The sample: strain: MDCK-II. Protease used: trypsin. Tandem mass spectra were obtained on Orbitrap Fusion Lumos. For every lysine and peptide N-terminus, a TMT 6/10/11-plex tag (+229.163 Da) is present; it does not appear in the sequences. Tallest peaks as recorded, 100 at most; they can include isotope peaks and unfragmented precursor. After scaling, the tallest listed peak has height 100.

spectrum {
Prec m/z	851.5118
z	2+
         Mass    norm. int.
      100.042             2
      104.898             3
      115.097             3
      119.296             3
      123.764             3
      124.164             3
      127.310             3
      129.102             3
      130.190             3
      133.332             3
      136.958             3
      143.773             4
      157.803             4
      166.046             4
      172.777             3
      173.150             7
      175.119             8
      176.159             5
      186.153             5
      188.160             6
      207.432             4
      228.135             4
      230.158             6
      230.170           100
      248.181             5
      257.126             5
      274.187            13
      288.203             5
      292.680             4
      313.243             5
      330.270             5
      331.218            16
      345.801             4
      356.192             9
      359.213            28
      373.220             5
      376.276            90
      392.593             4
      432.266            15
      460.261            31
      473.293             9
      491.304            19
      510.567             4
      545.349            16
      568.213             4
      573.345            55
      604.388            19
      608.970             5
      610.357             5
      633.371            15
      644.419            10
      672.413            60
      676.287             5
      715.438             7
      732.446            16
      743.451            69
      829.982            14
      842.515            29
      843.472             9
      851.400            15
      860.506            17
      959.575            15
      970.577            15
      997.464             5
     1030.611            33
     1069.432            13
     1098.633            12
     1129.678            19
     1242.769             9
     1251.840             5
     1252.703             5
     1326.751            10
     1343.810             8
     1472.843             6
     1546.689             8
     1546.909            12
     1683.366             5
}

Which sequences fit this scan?
ETLVAVQQLDK - confident

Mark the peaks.
y1 +K at 376.28 | y2 +D at 491.30 | y3 +L at 604.39 | y4 +Q at 732.45 | y5 +Q at 860.51 | y6 +V at 959.58 | y7 +A at 1030.61 | y8 +V at 1129.68 | y9 +L at 1242.77 | y10 +T at 1343.81 | b1 +E at 359.21 | b2 +T at 460.26 | b3 +L at 573.35 | b4 +V at 672.41 | b5 +A at 743.45 | b6 +V at 842.52 | b7 +Q at 970.58 | b8 +Q at 1098.63 | b10 +LD at 1326.75 | y2-H2O at 473.29 | y5-NH3 at 843.47 | a1 at 331.22 | a2 at 432.27 | a3 at 545.35 | a4 at 644.42 | int. VQ at 228.14 | int. QQ at 257.13 | int. VQQ at 356.19 | cleaved tag at 230.17

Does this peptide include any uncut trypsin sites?
It has none.

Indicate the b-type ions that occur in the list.
b1, b2, b3, b4, b5, b6, b7, b8 and b10.

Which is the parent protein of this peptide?
Nesprin-1 (SYNE1, A0A8C0SWQ7), residues 7883 to 7893; it is shared, with other genes numbering 2.

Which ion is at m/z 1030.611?
The peak at m/z 1030.611 is assigned to y7, which represents the last 7 residues (AVQQLDK), charge 1+.